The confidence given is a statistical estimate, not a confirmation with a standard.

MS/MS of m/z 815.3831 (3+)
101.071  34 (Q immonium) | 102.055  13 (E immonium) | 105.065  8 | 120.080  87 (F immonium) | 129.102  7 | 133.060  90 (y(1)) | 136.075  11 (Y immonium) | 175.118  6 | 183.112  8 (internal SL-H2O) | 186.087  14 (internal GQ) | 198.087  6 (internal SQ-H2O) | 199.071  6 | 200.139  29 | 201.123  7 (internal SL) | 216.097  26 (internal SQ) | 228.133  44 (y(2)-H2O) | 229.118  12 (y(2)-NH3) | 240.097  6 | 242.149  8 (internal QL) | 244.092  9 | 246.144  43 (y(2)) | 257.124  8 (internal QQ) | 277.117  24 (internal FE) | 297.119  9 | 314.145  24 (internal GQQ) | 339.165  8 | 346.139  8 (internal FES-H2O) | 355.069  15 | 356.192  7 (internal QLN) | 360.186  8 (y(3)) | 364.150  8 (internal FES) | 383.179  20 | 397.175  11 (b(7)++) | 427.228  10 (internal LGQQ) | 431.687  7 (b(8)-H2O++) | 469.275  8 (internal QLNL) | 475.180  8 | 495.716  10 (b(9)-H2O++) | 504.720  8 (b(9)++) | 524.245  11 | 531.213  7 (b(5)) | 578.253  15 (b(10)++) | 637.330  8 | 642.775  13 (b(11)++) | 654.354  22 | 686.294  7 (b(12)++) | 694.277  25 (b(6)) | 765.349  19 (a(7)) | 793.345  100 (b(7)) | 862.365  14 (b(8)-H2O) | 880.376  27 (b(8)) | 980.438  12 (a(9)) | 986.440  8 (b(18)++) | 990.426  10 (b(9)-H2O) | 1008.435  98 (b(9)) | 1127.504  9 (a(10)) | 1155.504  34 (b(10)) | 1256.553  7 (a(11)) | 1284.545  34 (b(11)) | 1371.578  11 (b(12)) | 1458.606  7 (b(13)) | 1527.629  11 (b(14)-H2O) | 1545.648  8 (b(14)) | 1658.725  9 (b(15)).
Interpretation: DSGRDYVSQFESSSLGQQLNLN (confident, 99%)
Modifications: none | Mass error: +0.9 ppm | Intensity explained: 86% | Backbone bonds with an ion: 15 of 21 | From protein: Apolipoprotein A-I (Apoa1, Q00623) | Residues: 47-68 | Taxon: Mus musculus | Order taken from the database: D1-D5, G16-Q18

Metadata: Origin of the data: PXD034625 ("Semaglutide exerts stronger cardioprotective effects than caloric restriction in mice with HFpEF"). The biological source of the sample is Mus musculus. Conditions of this sample: material: blood plasma. Proteins were subjected to digestion with trypsin. Spectra were acquired by HCD fragmentation.